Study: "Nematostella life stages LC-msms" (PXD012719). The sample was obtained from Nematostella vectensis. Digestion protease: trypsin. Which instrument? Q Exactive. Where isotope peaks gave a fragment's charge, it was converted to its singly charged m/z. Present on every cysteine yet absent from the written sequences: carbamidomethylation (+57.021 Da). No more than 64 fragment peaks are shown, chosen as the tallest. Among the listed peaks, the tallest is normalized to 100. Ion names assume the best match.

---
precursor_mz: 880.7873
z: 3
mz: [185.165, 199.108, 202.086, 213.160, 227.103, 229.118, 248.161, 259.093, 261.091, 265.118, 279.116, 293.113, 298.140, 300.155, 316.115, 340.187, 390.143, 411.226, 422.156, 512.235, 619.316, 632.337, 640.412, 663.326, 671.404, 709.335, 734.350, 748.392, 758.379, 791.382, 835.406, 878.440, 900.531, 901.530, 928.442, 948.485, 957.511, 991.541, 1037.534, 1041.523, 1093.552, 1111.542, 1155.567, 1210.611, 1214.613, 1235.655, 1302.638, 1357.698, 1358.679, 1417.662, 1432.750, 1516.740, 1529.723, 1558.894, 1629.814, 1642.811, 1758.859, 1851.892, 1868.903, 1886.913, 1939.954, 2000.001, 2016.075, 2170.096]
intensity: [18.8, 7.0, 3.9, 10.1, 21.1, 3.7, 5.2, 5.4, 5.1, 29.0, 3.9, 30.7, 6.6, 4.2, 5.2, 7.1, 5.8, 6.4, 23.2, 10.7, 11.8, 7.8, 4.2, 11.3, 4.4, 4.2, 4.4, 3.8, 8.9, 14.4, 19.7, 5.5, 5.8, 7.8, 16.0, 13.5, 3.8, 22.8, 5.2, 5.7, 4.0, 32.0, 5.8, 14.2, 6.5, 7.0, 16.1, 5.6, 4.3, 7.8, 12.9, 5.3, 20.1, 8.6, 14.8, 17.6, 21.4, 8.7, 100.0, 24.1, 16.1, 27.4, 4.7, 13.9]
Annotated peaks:
| m/z | ion |
|---|---|
| 663.326 | y6 |
| 791.382 | y7 +Q |
| 928.442 | y8 +H |
| 1041.523 | y9 +L |
| 1155.567 | y10 +N |
| 1302.638 | y11 +F |
| 1417.662 | y12 +D |
| 709.335 | y12^2+ |
| 1516.740 | y13 +V |
| 1629.814 | y14 +L |
| 1758.859 | y15 +E |
| 1886.913 | y16 +Q |
| 2000.001 | y17 +I |
| 2170.096 | y19 +GL |
| 213.160 | b2 +LV |
| 1868.903 | y16-18 |
| 185.165 | a2 |
| 229.118 | internal-VE |
| 259.093 | internal-EE |
| 300.155 | internal-EGL |
| 316.115 | internal-EEG |
Likeliest peptide: LVEEGLIQELVDFNLHQGTAQMR
Estimated probability: 99%
Also possible: none close
Modifications: none | Elemental formula: C115H186N32O37S | Calculated monoisotopic mass: 2639.3377 Da | Precursor error: +0.9 ppm | Share of listed intensity explained: 42% | Backbone bonds with an ion: 14 of 22 | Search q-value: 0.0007 | Measured neutral mass: 2639.340 Da | Order taken from the database: L1-V2, G5-L6, G18-R23